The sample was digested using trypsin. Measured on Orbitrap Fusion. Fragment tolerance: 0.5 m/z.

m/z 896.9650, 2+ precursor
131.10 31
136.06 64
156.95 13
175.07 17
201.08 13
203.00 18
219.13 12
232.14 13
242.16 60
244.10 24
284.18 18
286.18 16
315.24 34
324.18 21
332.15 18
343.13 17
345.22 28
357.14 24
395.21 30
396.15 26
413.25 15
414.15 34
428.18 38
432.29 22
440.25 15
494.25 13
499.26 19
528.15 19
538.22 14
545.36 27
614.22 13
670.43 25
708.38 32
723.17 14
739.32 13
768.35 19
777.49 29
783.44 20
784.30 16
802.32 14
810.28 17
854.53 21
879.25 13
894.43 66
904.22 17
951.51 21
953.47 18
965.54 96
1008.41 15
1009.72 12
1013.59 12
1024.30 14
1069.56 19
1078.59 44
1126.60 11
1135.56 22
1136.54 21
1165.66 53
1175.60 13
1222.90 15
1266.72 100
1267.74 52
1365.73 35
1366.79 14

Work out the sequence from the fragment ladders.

The precursor ion at m/z 896.9650 carries charge 2+, so its neutral mass is 1791.915 Da.

We read the y series from the C-terminus, starting from water plus a proton (19.018):
y1 175.07: +156.05 = R
y2 232.14: +57.07 = G
y3 345.22: +113.08 = L/I
y5 545.36: +200.14 = a gap that fits A + E, or L/I + S, or T + V (order open)
y6 708.38: +163.02 = Y
y7 894.43: +186.05 = W
y8 965.54: +71.11 = A
y9 1078.59: +113.05 = L/I
y10 1165.66: +87.07 = S
y11 1266.72: +101.06 = T
y12 1365.73: +99.01 = V
From: last y ion; to: whole peptide (MH+); difference: 427.19 = a stretch of undetermined residues

The b ladder begins at 1.007 (a proton) and is read from the N-terminus:
b2 242.16: +241.15 = a gap that fits K/Q + L/I (order open)
b3 357.14: +114.98 = D
b4 428.18: +71.04 = A

So far the sequence reads {241.15}DAVTSLAWY{200.14}LGR, with masses in place of the unread parts. Each L may be isoleucine.

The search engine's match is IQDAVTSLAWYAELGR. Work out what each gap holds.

241.15: IQ, 241.143 by calculation
200.14: AE, 200.080 by calculation
Calculated mass 1791.916 Da; observed 1791.915 Da.

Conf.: 99%
Explained peaks: 175.07: y1 | 232.14: y2 | 345.22: y3 | 545.36: y5 | 708.38: y6 | 894.43: y7 | 965.54: y8 | 1078.59: y9 | 1165.66: y10 | 1266.72: y11 | 1365.73: y12 | 242.16: b2 | 357.14: b3 | 428.18: b4 | 499.26: a5 | 136.06: immonium Y | 1267.74: y11 13C | 1366.79: y12 13C